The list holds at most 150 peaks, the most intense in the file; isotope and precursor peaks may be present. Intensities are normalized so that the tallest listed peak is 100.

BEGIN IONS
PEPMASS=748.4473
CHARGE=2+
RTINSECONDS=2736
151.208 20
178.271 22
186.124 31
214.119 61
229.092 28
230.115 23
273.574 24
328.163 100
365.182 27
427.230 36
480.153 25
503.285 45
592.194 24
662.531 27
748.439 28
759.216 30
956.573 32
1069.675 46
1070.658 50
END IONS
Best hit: VNNVINLLINEIK, probability 0.90
PTMs: none
Calculated monoisotopic mass: 1494.8770 Da
Cleavages seen: 5 of 12
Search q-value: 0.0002
Order taken from the database: V1-N2, N6-I9, N10-K13
Ion assignments:
b3+	328.163
b2+	214.119
y9+	1069.675
y4+	503.285
b4+	427.230
y8+	956.573
a2+	186.124
int(NN)	229.092

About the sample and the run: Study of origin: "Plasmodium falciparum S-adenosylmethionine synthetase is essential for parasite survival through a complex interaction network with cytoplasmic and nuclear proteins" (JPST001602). Sample details: organism: Plasmodium falciparum; strain: NF54; extract: streptavidin pull-down of biotinylated proteins; method: nanoLC-MS/MS Orbitrap Exploris 480 DDA positive mode. Protease: trypsin. Dissociation method: HCD.